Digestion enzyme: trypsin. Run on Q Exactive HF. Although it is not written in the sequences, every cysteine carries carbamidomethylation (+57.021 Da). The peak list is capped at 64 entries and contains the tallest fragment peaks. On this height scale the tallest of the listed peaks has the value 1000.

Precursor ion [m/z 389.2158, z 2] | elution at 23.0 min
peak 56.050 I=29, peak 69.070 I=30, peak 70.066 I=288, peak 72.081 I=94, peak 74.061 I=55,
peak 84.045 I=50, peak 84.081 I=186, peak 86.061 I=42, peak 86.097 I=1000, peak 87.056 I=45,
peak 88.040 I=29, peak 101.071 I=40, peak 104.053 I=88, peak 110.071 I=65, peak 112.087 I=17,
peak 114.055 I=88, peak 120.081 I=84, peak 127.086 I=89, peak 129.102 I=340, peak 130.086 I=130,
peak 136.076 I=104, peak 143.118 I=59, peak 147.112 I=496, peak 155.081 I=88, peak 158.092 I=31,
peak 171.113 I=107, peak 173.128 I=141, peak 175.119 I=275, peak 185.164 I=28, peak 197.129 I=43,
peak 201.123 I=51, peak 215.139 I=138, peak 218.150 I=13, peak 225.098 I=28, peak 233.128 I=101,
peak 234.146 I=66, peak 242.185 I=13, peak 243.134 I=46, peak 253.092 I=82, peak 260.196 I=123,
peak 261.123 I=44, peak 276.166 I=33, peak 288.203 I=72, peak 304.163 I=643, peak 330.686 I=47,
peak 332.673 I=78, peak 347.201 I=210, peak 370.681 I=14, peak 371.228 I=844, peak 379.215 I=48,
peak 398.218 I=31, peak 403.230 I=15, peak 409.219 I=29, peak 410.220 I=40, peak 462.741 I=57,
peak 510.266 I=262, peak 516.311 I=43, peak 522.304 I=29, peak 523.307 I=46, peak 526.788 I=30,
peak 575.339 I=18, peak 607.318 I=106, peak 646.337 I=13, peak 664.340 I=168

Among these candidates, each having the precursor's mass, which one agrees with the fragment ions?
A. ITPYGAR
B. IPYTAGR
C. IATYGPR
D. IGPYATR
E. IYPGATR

Best fit: D
Matching the b and y ions to the spectrum gives 4 for A, 3 for B, 3 for C, 9 for D and 5 for E.

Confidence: secure, 99%
Annotation:
mz,ion
175.119,y1
276.166,y2
347.201,y3
510.266,y4
607.318,y5
304.163,y5++
664.340,y6
332.673,y6++
171.113,b2
158.092,y1-NH3
143.118,a2
127.086,int GP-CO
155.081,int GP
233.128,int PY-CO
261.123,int PY
70.066,imm. P
74.061,imm. T
86.097,imm. L/I
112.087,imm. R-NH3
136.076,imm. Y